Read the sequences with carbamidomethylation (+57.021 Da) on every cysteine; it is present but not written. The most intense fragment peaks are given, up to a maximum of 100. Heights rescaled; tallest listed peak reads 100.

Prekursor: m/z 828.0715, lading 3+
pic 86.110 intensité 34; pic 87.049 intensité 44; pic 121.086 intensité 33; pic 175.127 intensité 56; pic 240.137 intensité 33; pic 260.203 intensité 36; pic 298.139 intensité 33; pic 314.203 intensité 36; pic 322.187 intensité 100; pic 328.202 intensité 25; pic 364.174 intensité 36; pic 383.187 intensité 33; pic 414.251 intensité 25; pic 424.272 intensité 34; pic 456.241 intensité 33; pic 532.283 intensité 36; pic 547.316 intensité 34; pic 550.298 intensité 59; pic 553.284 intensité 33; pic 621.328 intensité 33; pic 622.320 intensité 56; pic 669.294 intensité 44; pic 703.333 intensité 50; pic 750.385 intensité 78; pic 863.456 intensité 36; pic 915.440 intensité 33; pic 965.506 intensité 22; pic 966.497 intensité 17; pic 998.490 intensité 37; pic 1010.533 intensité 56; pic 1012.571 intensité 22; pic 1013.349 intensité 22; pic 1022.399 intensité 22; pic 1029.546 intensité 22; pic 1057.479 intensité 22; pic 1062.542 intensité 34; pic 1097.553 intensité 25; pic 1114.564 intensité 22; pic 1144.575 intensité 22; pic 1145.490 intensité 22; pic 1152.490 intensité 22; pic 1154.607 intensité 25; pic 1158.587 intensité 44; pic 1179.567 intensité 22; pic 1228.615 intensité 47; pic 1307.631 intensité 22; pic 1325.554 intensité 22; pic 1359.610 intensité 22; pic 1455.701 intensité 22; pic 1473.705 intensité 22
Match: EELTSHQSQLTAFFLEALDFR (probable, 90%)
Elemental formula: C112H168N28O36 | Calculated monoisotopic mass: 2481.2176 Da | Intensity explained: 28% | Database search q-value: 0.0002 | Organism: Homo sapiens | Measured neutral mass: 2481.193 Da | Stretches of unproven order: E1-T11, A12-F13, L18-D19, F20-R21
Peak assignments: 322.187 y2; 532.283 y4-H2O; 550.298 y4; 621.328 y5; 750.385 y6; 863.456 y7; 1010.533 y8; 1228.615 y10; 1307.631 b12-H2O; 1455.701 b13-NH3

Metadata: The sample was taken from Homo sapiens. Recorded for this sample: strain: 201B7 induced pluripotent stem cell line (passage 32); material: cell lysate tryptic digest. Digest: trypsin. The measurements were made on TripleTOF 5600.